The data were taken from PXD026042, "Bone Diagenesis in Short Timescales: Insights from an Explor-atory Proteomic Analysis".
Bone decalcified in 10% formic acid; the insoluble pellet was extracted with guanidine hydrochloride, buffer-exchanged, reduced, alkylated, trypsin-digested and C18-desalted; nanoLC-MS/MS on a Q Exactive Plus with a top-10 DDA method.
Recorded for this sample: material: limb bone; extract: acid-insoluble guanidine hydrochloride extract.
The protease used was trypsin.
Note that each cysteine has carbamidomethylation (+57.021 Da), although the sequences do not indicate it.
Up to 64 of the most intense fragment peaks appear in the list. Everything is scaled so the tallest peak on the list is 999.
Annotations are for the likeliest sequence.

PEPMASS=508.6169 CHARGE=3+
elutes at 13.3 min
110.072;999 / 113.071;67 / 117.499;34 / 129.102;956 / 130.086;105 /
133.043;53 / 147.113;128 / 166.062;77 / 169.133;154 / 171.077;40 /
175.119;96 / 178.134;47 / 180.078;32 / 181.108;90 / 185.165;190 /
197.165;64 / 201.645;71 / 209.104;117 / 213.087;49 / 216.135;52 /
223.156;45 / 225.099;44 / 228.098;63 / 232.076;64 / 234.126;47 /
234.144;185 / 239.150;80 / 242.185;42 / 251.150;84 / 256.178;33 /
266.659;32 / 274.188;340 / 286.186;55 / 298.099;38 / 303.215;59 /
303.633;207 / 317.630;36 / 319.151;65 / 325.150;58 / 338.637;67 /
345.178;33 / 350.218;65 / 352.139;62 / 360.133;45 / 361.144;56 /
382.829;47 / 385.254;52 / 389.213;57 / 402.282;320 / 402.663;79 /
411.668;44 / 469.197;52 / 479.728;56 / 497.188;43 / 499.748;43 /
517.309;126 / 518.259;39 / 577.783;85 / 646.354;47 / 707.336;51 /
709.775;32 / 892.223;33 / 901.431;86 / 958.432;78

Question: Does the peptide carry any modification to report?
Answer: No modification to report.

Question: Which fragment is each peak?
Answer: y1 +K 147.113 | y2 +S 234.144 | y6 707.336 | y8 +GH 901.431 | y9 +G 958.432 | y9²⁺ 479.728 | y11²⁺ +PV 577.783 | b2 +KL 242.185 | y1-H2O 129.102 | y1-NH3 130.086 | y2-H2O 216.135 | y3-H2O 345.178 | H immonium 110.072 | C(cam) immonium 133.043

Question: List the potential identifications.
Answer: KLKPVGGHCALESK
P(correct): 99%

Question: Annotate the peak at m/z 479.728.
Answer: The m/z 479.728 peak is y9²⁺, meaning the last 9 residues (GGHCALESK), charge 2+.

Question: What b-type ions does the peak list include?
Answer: b2.